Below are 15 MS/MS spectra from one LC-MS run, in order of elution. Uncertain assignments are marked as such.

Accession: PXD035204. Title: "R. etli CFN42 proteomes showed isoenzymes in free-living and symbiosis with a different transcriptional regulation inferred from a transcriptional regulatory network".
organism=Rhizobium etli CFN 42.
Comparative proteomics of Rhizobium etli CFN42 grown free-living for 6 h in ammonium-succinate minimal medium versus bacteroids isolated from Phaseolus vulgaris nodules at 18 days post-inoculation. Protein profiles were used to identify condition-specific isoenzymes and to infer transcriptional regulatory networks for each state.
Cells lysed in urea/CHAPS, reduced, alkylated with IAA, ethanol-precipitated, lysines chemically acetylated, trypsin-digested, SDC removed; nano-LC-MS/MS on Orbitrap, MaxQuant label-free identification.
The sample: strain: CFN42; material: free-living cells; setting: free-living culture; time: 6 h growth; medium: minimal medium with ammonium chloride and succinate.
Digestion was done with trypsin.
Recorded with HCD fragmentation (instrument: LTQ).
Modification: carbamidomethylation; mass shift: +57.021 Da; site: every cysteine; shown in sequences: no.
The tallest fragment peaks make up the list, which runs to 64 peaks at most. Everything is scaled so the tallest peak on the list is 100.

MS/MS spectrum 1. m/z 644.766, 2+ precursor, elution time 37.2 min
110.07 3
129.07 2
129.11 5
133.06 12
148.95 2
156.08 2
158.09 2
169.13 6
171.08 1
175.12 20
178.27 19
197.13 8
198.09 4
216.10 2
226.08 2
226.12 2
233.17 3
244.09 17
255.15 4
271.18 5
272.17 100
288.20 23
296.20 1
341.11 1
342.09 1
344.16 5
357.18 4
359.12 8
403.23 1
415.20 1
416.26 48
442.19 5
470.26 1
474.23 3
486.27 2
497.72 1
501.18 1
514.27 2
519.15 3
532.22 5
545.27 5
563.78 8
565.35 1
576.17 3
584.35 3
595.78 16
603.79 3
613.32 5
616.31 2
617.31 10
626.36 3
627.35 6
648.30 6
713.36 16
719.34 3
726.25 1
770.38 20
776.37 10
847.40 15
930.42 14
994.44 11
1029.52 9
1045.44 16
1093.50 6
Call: N[+0.9840]QDCGPAASDPR
ID confidence: 65%
Competing matches: NQ[+0.9840]DCGPAASDPR - 30%
Matched peaks (best match): 175.12 [y1 +R], 272.17 [y2 +P], 474.23 [y4 +SD], 545.27 [y5 +A], 616.31 [y6 +A], 713.36 [y7 +P], 357.18 [y7^2], 770.38 [y8 +G], 930.42 [y9 +C], 1045.44 [y10 +D], 244.09 [b2 +N[+0.9840]Q], 359.12 [b3 +D], 519.15 [b4 +C], 576.17 [b5 +G], 158.09 [y1-17], 255.15 [y2-17], 226.08 [b2-18], 341.11 [b3-18], 342.09 [b3-17], 726.25 [b7-18], 216.10 [a2], 226.12 [GPA internal], 442.19 [PAASD internal]

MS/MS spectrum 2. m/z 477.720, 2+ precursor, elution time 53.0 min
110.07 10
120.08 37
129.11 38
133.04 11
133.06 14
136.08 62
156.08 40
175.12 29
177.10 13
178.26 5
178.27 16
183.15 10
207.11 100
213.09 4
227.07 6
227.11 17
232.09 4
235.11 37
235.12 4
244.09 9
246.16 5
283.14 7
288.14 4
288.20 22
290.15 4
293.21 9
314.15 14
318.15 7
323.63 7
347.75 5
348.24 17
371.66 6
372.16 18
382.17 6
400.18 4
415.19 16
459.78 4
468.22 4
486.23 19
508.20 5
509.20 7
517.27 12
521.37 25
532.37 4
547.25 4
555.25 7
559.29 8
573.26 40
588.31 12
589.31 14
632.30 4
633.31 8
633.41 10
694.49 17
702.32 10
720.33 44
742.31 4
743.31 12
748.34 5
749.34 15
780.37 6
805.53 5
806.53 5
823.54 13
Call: AYFSATSAH
ID confidence: 99%
Matched peaks: 156.08 [y1 +H], 227.11 [y2 +A], 314.15 [y3 +S], 415.19 [y4 +T], 486.23 [y5 +A], 573.26 [y6 +S], 720.33 [y7 +F], 235.11 [b2 +AY], 382.17 [b3 +F], 468.22 [y5-18], 555.25 [y6-18], 702.32 [y7-18], 207.11 [a2], 110.07 [immonium H], 120.08 [immonium F], 136.08 [immonium Y]

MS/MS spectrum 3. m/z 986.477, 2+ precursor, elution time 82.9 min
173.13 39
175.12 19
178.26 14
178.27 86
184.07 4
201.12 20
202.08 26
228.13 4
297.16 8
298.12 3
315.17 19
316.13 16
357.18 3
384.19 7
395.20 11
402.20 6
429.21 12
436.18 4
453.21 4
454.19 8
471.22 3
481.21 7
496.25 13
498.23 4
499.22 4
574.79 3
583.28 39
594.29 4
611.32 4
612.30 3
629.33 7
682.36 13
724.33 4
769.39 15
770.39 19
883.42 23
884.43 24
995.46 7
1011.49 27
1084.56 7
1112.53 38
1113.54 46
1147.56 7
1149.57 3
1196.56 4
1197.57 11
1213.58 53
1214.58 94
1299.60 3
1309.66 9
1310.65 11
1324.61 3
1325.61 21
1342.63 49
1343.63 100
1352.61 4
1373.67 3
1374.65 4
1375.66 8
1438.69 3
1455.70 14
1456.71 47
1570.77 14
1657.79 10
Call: SINSNLETTQNSVSTGYR with an M+1 precursor
ID confidence: 99%
Matched peaks: 175.12 [y1 +R], 395.20 [y3 +GY], 496.25 [y4 +T], 583.28 [y5 +S], 682.36 [y6 +V], 769.39 [y7 +S], 883.42 [y8 +N], 1011.49 [y9 +Q], 1112.53 [y10 +T], 1213.58 [y11 +T], 1342.63 [y12 +E], 1455.70 [y13 +L], 201.12 [b2 +SI], 315.17 [b3 +N], 402.20 [b4 +S], 629.33 [b6 +NL], 1196.56 [y11-17], 1324.61 [y12-18], 1438.69 [y13-17], 297.16 [b3-18], 384.19 [b4-18], 498.23 [b5-18], 499.22 [b5-17], 611.32 [b6-18], 612.30 [b6-17], 173.13 [a2], 184.07 [NS-18 internal], 202.08 [NS internal], 228.13 [IN internal], 298.12 [NSN-18 internal], 316.13 [NSN internal], 357.18 [NLE internal], 429.21 [INSN internal], 770.39 [y7 M+1], 884.43 [y8 M+1], 1113.54 [y10 M+1], 1197.57 [y11-17 M+1], 1214.58 [y11 M+1], 1325.61 [y12-18 M+1], 1343.63 [y12 M+1], 1456.71 [y13 M+1]

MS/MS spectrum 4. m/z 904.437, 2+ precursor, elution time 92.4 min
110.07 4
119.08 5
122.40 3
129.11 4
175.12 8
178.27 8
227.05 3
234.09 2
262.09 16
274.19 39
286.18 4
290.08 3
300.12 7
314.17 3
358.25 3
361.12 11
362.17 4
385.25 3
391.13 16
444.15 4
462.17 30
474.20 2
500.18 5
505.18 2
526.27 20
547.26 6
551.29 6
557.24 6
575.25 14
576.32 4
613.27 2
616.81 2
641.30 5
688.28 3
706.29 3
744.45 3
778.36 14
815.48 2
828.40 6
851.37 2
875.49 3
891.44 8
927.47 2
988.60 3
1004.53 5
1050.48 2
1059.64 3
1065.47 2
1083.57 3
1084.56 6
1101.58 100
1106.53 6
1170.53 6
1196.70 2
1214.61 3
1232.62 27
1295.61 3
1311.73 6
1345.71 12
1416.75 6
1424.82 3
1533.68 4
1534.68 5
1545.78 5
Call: TCEALMPLIHDHDVR with an M+1 precursor
ID confidence: 99%
Matched peaks: 175.12 [y1 +R], 274.19 [y2 +V], 526.27 [y4 +HD], 641.30 [y5 +D], 778.36 [y6 +H], 891.44 [y7 +I], 1004.53 [y8 +L], 1101.58 [y9 +P], 551.29 [y9^2], 1232.62 [y10 +M], 616.81 [y10^2], 1345.71 [y11 +L], 1416.75 [y12 +A], 1545.78 [y13 +E], 262.09 [b2 +TC], 391.13 [b3 +E], 462.17 [b4 +A], 575.25 [b5 +L], 706.29 [b6 +M], 1533.68 [b13], 1083.57 [y9-18], 1084.56 [y9-17], 1214.61 [y10-18], 444.15 [b4-18], 557.24 [b5-18], 688.28 [b6-18], 234.09 [a2], 547.26 [a5], 290.08 [CE internal], 314.17 [EAL internal], 361.12 [CEA internal], 474.20 [CEAL internal], 505.18 [HDHD internal], 576.32 [PLIHD internal], 110.07 [immonium H], 1534.68 [b13 M+1]

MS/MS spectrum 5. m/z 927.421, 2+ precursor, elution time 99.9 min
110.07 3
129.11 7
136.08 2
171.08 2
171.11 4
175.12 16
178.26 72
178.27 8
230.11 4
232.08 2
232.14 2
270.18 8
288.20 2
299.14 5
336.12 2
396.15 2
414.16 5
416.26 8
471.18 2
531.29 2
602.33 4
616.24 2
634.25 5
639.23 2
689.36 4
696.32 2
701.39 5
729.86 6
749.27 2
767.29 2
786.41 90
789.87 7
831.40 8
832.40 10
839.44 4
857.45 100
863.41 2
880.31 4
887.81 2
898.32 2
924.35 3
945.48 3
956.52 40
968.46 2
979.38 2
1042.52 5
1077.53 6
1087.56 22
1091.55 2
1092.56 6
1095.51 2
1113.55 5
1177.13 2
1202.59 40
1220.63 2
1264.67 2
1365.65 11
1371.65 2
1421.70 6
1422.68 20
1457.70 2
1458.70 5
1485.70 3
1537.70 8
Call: GATSDGYDMVAPSGEGAIR
ID confidence: 99%
Matched peaks: 175.12 [y1 +R], 288.20 [y2 +I], 416.26 [y4 +GA], 602.33 [y6 +GE], 689.36 [y7 +S], 786.41 [y8 +P], 857.45 [y9 +A], 956.52 [y10 +V], 1087.56 [y11 +M], 1202.59 [y12 +D], 1365.65 [y13 +Y], 1422.68 [y14 +G], 1537.70 [y15 +D], 230.11 [b3 +GAT], 767.29 [b8], 898.32 [b9 +M], 839.44 [y9-18], 299.14 [b4-18], 414.16 [b5-18], 471.18 [b6-18], 634.25 [b7-18], 749.27 [b8-18], 880.31 [b9-18], 171.11 [VA internal], 336.12 [DGY internal], 136.08 [immonium Y]

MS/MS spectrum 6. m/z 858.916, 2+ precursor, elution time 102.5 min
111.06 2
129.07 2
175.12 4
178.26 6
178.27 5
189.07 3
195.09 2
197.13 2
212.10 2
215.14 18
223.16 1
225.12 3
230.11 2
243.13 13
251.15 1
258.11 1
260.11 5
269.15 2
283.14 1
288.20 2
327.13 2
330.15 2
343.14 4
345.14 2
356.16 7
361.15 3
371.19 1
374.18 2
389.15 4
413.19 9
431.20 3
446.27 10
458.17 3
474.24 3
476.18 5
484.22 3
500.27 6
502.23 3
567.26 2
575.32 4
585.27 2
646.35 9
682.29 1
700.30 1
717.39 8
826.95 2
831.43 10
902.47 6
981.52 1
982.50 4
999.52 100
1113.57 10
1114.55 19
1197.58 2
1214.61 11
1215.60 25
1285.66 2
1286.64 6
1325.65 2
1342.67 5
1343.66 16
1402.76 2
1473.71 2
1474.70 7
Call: EIMGATN[+0.9840]PANAAEGTIR
ID confidence: 99%
Matched peaks: 175.12 [y1 +R], 288.20 [y2 +I], 446.27 [y4 +GT], 575.32 [y5 +E], 646.35 [y6 +A], 717.39 [y7 +A], 831.43 [y8 +N], 902.47 [y9 +A], 999.52 [y10 +P], 500.27 [y10^2], 1114.55 [y11 +N[+0.9840]], 1215.60 [y12 +T], 1286.64 [y13 +A], 1343.66 [y14 +G], 1474.70 [y15 +M], 243.13 [b2 +EI], 374.18 [b3 +M], 431.20 [b4 +G], 502.23 [b5 +A], 981.52 [y10-18], 982.50 [y10-17], 1197.58 [y12-18], 1325.65 [y14-18], 225.12 [b2-18], 356.16 [b3-18], 413.19 [b4-18], 484.22 [b5-18], 585.27 [b6-18], 700.30 [b7-18], 215.14 [a2], 474.24 [a5], 129.07 [GA internal], 189.07 [MG internal], 212.10 [GAT-18 internal], 230.11 [GAT internal], 258.11 [AEG internal], 260.11 [MGA internal], 283.14 [PAN internal], 345.14 [GATN[+0.9840] internal], 361.15 [MGAT internal]

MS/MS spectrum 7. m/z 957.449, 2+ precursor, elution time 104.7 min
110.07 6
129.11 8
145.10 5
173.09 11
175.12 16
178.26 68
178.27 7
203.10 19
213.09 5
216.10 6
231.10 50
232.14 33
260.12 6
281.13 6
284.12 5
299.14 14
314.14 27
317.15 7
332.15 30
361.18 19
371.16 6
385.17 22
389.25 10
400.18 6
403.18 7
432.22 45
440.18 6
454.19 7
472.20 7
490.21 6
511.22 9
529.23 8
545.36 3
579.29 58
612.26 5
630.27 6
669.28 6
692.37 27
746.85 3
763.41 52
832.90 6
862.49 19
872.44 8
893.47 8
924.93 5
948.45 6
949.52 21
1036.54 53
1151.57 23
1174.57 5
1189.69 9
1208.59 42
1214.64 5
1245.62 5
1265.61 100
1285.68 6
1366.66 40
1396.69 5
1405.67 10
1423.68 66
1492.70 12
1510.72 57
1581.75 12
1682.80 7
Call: TETASGTGGDSSVALFAEGR with an M+1 precursor
ID confidence: 99%
Matched peaks: 175.12 [y1 +R], 232.14 [y2 +G], 361.18 [y3 +E], 432.22 [y4 +A], 579.29 [y5 +F], 692.37 [y6 +L], 763.41 [y7 +A], 862.49 [y8 +V], 949.52 [y9 +S], 1036.54 [y10 +S], 1151.57 [y11 +D], 1208.59 [y12 +G], 1265.61 [y13 +G], 1366.66 [y14 +T], 1423.68 [y15 +G], 1510.72 [y16 +S], 1581.75 [y17 +A], 1682.80 [y18 +T], 231.10 [b2 +TE], 332.15 [b3 +T], 403.18 [b4 +A], 490.21 [b5 +S], 1405.67 [y15-18], 1492.70 [y16-18], 746.85 [y16-18^2], 832.90 [y18-18^2], 213.09 [b2-18], 314.14 [b3-18], 385.17 [b4-18], 472.20 [b5-18], 529.23 [b6-18], 630.27 [b7-18], 203.10 [a2], 145.10 [TA-28 internal], 173.09 [TA internal], 216.10 [ASG internal], 260.12 [TAS internal], 317.15 [TASG internal]

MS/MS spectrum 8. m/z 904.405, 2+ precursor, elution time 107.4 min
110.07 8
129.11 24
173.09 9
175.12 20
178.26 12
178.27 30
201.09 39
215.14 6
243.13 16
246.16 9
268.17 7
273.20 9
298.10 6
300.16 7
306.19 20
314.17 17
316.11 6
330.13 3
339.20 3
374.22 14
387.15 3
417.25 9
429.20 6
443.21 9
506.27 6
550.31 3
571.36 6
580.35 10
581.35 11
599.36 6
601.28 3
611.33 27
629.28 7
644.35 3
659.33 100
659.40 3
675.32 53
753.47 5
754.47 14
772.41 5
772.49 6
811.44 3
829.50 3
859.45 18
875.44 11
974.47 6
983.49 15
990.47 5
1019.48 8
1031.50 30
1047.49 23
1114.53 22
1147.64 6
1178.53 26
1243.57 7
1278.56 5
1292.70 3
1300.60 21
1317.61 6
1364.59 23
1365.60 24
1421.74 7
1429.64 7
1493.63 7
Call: AEIEGEM[+15.9949]GDSLPGMQAR with an M+1 precursor
ID confidence: 98%
Matched peaks: 175.12 [y1 +R], 246.16 [y2 +A], 374.22 [y3 +Q], 659.33 [y6 +PGM], 772.41 [y7 +L], 859.45 [y8 +S], 974.47 [y9 +D], 1031.50 [y10 +G], 1178.53 [y11 +M[+15.9949]], 1364.59 [y13 +GE], 1493.63 [y14 +E], 201.09 [b2 +AE], 314.17 [b3 +I], 443.21 [b4 +E], 629.28 [b6 +GE], 1114.53 [y11-64], 1243.57 [y12-64], 1300.60 [y13-64], 1429.64 [y14-64], 173.09 [a2], 601.28 [a6], 215.14 [EI-28 internal], 243.13 [EI internal], 268.17 [LPG internal], 298.10 [EGE-18 internal], 300.16 [IEG internal], 316.11 [EGE internal], 429.20 [EIEG internal], 1365.60 [y13 M+1]

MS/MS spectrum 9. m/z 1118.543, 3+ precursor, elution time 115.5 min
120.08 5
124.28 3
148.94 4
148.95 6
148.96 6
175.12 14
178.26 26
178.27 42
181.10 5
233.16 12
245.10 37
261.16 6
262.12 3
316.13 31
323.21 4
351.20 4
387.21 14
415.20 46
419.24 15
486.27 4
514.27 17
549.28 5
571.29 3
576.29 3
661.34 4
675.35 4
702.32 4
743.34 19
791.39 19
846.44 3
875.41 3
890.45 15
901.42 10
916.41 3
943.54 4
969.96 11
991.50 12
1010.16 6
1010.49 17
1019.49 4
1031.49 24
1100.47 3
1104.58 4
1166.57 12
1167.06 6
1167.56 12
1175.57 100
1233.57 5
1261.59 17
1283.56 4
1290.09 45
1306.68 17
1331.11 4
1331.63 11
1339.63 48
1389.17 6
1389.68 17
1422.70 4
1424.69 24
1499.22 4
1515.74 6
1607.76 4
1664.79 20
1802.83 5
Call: IFPM[+15.9949]AVVGGDPQSVHHGGEDTTLTVGANCTIR with an M+1 precursor
ID confidence: 99%
Matched peaks: 175.12 [y1 +R], 549.28 [y4 +CTI], 791.39 [y7 +GAN], 890.45 [y8 +V], 991.50 [y9 +T], 1104.58 [y10 +L], 1306.68 [y12 +TT], 1607.76 [y15 +GED], 1664.79 [y16 +G], 901.42 [y17^2 +H], 969.96 [y18^2 +H], 1019.49 [y19^2 +V], 1175.57 [y22^2 +PQS], 1261.59 [y24^2 +GD], 1290.09 [y25^2 +G], 1339.63 [y26^2 +V], 1389.17 [y27^2 +V], 1424.69 [y28^2 +A], 1031.49 [y30^3 +PM[+15.9949]], 261.16 [b2 +IF], 576.29 [b5 +PM[+15.9949]A], 675.35 [b6 +V], 1010.49 [y19-18^2], 1166.57 [y22-18^2], 1167.06 [y22-17^2], 233.16 [a2], 245.10 [PM[+15.9949] internal], 316.13 [PM[+15.9949]A internal], 415.20 [PM[+15.9949]AV internal], 514.27 [PM[+15.9949]AVV internal], 571.29 [PM[+15.9949]AVVG internal], 120.08 [immonium F], 1167.56 [y22-17^2 M+1], 1389.68 [y27^2 M+1]

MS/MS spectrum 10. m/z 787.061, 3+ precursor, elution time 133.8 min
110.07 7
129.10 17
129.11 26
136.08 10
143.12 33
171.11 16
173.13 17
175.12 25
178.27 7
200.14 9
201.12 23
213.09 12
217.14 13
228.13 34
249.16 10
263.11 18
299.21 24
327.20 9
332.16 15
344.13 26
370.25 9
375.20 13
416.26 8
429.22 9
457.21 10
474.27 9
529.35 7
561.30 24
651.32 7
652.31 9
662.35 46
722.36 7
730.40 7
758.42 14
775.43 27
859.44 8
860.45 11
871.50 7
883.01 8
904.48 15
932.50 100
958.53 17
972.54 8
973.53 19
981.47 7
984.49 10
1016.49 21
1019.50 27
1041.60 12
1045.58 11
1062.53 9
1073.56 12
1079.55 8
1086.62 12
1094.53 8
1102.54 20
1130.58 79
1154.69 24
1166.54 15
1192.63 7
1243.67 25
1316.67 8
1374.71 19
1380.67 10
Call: GLGVAEVSHQTIM[+15.9949]DELTSVAER with an M+1 precursor
ID confidence: 99%
Matched peaks: 175.12 [y1 +R], 375.20 [y3 +AE], 474.27 [y4 +V], 561.30 [y5 +S], 662.35 [y6 +T], 775.43 [y7 +L], 904.48 [y8 +E], 1019.50 [y9 +D], 1166.54 [y10 +M[+15.9949]], 1380.67 [y12 +TI], 1016.49 [y18^2], 1094.53 [y20^2 +GV], 171.11 [b2 +GL], 228.13 [b3 +G], 327.20 [b4 +V], 1079.55 [b11], 1192.63 [b12 +I], 1102.54 [y10-64], 1316.67 [y12-64], 984.49 [y18-64^2], 1062.53 [y20-64^2], 143.12 [a2], 200.14 [a3], 299.21 [a4], 110.07 [immonium H]

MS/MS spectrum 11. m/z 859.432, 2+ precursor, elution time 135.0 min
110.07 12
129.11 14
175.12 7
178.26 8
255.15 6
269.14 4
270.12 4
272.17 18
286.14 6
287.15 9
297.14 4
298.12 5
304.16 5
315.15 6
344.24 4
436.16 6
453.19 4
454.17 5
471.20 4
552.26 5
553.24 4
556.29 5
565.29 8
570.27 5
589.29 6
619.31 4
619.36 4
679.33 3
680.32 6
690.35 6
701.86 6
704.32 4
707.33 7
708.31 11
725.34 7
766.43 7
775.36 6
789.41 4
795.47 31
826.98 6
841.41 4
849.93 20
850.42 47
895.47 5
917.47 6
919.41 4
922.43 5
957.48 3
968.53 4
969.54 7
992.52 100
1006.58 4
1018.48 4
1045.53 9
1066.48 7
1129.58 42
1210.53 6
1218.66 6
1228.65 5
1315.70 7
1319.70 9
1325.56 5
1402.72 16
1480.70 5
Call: QWSSVHPEFSFLPR with an M+1 precursor
ID confidence: 99%
Matched peaks: 175.12 [y1 +R], 272.17 [y2 +P], 619.36 [y5 +SFL], 766.43 [y6 +F], 895.47 [y7 +E], 992.52 [y8 +P], 1129.58 [y9 +H], 565.29 [y9^2], 1228.65 [y10 +V], 1402.72 [y12 +SS], 701.86 [y12^2], 315.15 [b2 +QW], 725.34 [b6], 255.15 [y2-17], 556.29 [y9-18^2], 297.14 [b2-18], 298.12 [b2-17], 471.20 [b4-18], 570.27 [b5-18], 707.33 [b6-18], 708.31 [b6-17], 287.15 [a2], 849.93 [p-18^2], 850.42 [p-17^2], 110.07 [immonium H]

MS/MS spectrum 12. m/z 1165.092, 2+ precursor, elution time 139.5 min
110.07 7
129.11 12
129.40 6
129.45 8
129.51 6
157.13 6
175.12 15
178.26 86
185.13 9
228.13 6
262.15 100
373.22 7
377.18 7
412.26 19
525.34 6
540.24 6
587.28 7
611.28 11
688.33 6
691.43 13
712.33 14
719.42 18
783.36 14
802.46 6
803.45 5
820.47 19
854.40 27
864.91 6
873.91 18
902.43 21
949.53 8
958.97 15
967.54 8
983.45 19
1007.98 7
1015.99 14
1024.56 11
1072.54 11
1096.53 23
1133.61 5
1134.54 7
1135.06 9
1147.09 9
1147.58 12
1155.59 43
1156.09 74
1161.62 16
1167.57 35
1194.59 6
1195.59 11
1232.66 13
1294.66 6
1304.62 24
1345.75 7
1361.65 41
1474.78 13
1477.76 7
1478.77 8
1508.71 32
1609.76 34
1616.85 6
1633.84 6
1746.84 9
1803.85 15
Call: ALLNLGHTFGHALEAATAYDSR with an M+1 precursor
ID confidence: 99%
Matched peaks: 175.12 [y1 +R], 262.15 [y2 +S], 377.18 [y3 +D], 540.24 [y4 +Y], 611.28 [y5 +A], 712.33 [y6 +T], 783.36 [y7 +A], 854.40 [y8 +A], 983.45 [y9 +E], 1096.53 [y10 +L], 1167.57 [y11 +A], 1304.62 [y12 +H], 1361.65 [y13 +G], 1508.71 [y14 +F], 1609.76 [y15 +T], 1746.84 [y16 +H], 873.91 [y16^2], 1803.85 [y17 +G], 902.43 [y17^2], 958.97 [y18^2 +L], 1015.99 [y19^2 +N], 1072.54 [y20^2 +L], 185.13 [b2 +AL], 412.26 [b4 +LN], 525.34 [b5 +L], 719.42 [b7 +GH], 820.47 [b8 +T], 967.54 [b9 +F], 1024.56 [b10 +G], 1161.62 [b11 +H], 1232.66 [b12 +A], 1345.75 [b13 +L], 1474.78 [b14 +E], 1616.85 [b16 +AA], 864.91 [y16-18^2], 802.46 [b8-18], 803.45 [b8-17], 949.53 [b9-18], 157.13 [a2], 691.43 [a7], 1155.59 [p-18^2], 1156.09 [p-17^2], 228.13 [LN internal], 110.07 [immonium H]

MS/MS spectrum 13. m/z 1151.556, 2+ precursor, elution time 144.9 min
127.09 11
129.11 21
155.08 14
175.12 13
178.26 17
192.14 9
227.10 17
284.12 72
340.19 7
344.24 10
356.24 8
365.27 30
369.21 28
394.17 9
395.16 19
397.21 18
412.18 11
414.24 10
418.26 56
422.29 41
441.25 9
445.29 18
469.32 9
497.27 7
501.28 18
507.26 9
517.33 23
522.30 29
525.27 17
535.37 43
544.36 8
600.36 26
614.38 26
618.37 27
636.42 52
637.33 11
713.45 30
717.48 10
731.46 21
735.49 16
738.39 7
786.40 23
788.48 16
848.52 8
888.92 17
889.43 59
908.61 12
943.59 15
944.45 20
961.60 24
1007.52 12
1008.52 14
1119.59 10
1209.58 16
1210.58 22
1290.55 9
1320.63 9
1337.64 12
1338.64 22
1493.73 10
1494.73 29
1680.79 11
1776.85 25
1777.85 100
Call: GPEIQPGEGVQSDEQIDSFLR with an M+1 precursor
ID confidence: 99%
Matched peaks: 175.12 [y1 +R], 522.30 [y4 +SFL], 637.33 [y5 +D], 1007.52 [y8 +EQI], 1209.58 [y10 +SD], 1337.64 [y11 +Q], 1493.73 [y13 +GV], 1776.85 [y16 +PGE], 888.92 [y16^2], 155.08 [b2 +GP], 284.12 [b3 +E], 397.21 [b4 +I], 525.27 [b5 +Q], 507.26 [b5-18], 127.09 [a2], 369.21 [a4], 497.27 [a5], 340.19 [PEI internal], 412.18 [QPGE internal], 889.43 [y16^2 M+1], 1008.52 [y8 M+1], 1210.58 [y10 M+1], 1338.64 [y11 M+1], 1494.73 [y13 M+1], 1777.85 [y16 M+1]

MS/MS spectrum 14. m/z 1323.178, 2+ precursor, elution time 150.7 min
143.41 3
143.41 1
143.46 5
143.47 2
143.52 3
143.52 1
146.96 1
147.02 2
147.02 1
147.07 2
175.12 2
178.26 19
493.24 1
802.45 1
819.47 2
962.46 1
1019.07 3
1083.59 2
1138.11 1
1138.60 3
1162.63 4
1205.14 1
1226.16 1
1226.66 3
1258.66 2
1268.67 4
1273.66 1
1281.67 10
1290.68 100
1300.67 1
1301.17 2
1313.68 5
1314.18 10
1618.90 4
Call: ETM[+15.9949]TEVYRPLYLNQAPLVFTSR with an M+1 precursor
ID confidence: 60%
Competing matches: other - 40%
Matched peaks: 175.12 [y1 +R], 819.47 [y7], 1618.90 [y14], 1019.07 [y17^2 +VYR], 1083.59 [y18^2 +E], 493.24 [y4-17], 802.45 [y7-17], 962.46 [b8-64], 1290.68 [p-64^2], 1313.68 [p-18^2], 1314.18 [p-18^2 M+1]

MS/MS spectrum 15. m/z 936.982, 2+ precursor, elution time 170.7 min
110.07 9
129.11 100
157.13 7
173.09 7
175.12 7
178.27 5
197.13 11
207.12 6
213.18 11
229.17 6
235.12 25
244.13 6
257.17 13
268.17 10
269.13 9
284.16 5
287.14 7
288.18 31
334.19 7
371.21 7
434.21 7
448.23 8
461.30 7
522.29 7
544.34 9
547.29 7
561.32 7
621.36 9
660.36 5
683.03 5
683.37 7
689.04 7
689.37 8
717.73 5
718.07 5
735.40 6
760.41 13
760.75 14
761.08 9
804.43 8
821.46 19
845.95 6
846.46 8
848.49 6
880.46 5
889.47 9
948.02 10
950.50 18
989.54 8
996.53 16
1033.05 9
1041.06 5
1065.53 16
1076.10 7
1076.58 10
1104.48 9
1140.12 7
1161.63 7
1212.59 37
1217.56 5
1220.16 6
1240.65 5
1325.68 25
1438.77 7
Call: GTQFLIFDEPTAYLTR with an M+1 precursor
ID confidence: 99%
Matched peaks: 175.12 [y1 +R], 821.46 [y7], 950.50 [y8 +E], 1065.53 [y9 +D], 1212.59 [y10 +F], 1325.68 [y11 +I], 1438.77 [y12 +L], 287.14 [b3 +GTQ], 434.21 [b4 +F], 547.29 [b5 +L], 804.43 [y7-17], 269.13 [b3-18]